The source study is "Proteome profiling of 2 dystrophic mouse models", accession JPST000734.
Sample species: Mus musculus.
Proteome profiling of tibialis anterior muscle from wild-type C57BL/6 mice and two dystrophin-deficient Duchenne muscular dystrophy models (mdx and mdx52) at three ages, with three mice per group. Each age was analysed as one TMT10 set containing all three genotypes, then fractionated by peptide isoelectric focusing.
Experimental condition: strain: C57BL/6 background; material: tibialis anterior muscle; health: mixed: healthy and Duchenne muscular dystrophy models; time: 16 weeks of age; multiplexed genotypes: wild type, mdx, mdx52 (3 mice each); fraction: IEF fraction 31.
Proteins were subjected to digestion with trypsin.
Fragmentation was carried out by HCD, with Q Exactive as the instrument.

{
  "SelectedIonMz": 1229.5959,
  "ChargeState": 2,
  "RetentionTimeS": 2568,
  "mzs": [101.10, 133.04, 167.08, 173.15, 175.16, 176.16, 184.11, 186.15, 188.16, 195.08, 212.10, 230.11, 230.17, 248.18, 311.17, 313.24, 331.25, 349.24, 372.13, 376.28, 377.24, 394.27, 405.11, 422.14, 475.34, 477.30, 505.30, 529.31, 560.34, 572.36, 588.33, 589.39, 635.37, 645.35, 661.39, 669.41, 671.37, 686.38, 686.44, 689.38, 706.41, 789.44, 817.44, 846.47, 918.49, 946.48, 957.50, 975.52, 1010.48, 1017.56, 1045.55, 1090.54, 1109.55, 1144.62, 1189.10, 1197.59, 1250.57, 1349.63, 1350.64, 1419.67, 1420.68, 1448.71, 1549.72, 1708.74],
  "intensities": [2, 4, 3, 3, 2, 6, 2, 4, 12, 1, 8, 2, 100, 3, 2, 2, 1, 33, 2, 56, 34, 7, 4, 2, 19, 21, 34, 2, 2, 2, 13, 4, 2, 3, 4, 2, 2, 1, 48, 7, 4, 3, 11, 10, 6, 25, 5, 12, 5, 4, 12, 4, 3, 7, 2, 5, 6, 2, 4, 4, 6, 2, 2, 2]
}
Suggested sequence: (tmt)-FQM(ox)TQEVVC(cam)DEC(cam)PNVK(tmt)
Match probability: 0.99
Next best: none
PTMs: a TMT 6/10/11-plex tag on the N-terminus, oxidation on M3, carbamidomethylation on C9, carbamidomethylation on C12 and a TMT 6/10/11-plex tag on K16; Calculated mass: 2457.1744 Da; Precursor error: +1.2 ppm; Explained intensity: 84%; Backbone bonds with an ion: 12 of 15; Protein: DnaJ homolog subfamily B member 11 (Dnajb11, Q99KV1); Residues: 185-200; Species: Mus musculus; Neutral mass: 2457.177 Da; Stretches of unproven order: M3-E6
Matched peaks: 376.28: y1, 475.34: y2, 589.39: y3, 686.44: y4, 846.47: y5, 975.52: y6, 1090.54: y7, 1250.57: y8, 1349.63: y9, 1448.71: y10, 377.24: b1, 505.30: b2, 1010.48: b6, 1109.55: b7, 572.36: y3-NH3, 669.41: y4-NH3, 957.50: y6-H2O, 588.33: b3-CH4SO, 689.38: b4-CH4SO, 817.44: b5-CH4SO, 946.48: b6-CH4SO, 1045.55: b7-CH4SO, 1144.62: b8-CH4SO, 1350.64: b9-H2O, 349.24: a1, 477.30: a2, 1197.59: parent-CH4SO 2+, 184.11: internal PN-CO, 212.10: internal PN, 230.11: internal TQ, 311.17: internal PNV, 372.13: internal C(cam)PN, 405.11: internal C(cam)DE, 133.04: Imm-C(cam), 230.17: intact tag